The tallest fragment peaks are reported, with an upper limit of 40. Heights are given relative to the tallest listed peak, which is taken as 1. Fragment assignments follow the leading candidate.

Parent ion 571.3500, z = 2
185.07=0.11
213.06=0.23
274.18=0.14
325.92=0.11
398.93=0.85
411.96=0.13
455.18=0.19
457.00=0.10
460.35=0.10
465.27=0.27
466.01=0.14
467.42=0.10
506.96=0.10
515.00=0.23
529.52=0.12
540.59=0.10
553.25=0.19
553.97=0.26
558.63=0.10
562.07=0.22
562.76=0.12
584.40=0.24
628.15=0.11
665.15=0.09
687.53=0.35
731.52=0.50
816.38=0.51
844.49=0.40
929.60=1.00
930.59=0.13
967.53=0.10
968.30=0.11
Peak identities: 274.18 -> y2; 460.35 -> y4; 687.53 -> y6; 816.38 -> y7; 929.60 -> y8; 465.27 -> y8(2+); 515.00 -> y9(2+); 213.06 -> b2; 455.18 -> b4; 967.53 -> b9; 185.07 -> a2; 930.59 -> y8 iso1
Candidate: LVLELNSVVR
Reliability: 99%
Modifications: none
Theoretical neutral mass: 1140.6867 Da
Matched intensity: 45%
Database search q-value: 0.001
Observed mass: 1140.685 Da
Residues whose order the peaks leave open: L5-N6, S7-V8

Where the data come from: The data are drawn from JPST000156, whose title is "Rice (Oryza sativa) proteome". The analysed material came from Oryza sativa. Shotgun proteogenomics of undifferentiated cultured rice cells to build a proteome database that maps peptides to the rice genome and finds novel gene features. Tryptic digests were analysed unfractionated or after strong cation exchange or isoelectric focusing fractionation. The sample: material: undifferentiated cultured cells; extract: tryptic digest. Proteins were cut into peptides with trypsin. Recorded on LTQ Orbitrap. Low-resolution MS/MS; allow 0.5 m/z on fragment masses.